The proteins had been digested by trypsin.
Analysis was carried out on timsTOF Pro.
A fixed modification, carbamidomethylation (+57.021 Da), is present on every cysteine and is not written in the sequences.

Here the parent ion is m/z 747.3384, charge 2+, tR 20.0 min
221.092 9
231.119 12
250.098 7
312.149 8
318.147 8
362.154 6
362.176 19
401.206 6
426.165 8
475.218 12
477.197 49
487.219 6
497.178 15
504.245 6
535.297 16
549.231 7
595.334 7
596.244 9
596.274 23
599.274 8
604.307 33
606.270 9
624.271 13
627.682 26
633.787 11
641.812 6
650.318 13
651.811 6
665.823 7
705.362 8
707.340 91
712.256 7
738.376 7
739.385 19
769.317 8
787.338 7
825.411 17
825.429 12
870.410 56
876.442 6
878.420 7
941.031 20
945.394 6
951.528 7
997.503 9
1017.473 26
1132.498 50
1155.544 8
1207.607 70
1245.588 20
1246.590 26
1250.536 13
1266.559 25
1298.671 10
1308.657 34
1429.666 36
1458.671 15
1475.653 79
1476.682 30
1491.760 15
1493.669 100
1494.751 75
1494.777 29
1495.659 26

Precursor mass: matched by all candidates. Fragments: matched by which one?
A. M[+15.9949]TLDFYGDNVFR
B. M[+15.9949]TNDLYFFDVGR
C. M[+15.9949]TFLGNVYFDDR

A, M[+15.9949]TLDFYGDNVFR. Totals of matched b and y ions: 11 for A, 1 for B and 1 for C.

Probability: 99%
Interpreted peaks:
221.092	a2
362.176	b3
426.165	internal DFY
477.197	b4
535.297	y4
596.274	a5
606.270	b5-H2O
624.271	b5
650.318	y5
707.340	y6
769.317	b6-H2O
787.338	b6
870.410	y7
1017.473	y8
1132.498	y9
1245.588	y10
1246.590	y10+i
1493.669	prec